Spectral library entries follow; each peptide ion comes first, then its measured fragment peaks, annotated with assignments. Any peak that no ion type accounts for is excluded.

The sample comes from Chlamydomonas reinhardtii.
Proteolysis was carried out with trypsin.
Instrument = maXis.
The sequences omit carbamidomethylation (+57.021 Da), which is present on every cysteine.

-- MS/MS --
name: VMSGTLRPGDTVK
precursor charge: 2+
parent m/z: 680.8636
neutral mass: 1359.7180
(130.087) 141 "y1-NH3"
(147.110) 261 "y1"
(203.121) 1000 "a2"
(231.113) 211 "b2"
(246.183) 253 "y2"
(347.225) 493 "y3"
(428.256) 157 "int GTLR"
(565.805) 248 "y11++"
(589.304) 131 "b6"
(986.556) 189 "y9"
(1014.514) 677 "b10"
(1043.590) 283 "y10"
(1115.540) 208 "b11"
(1130.619) 763 "y11"
Match probability: 99%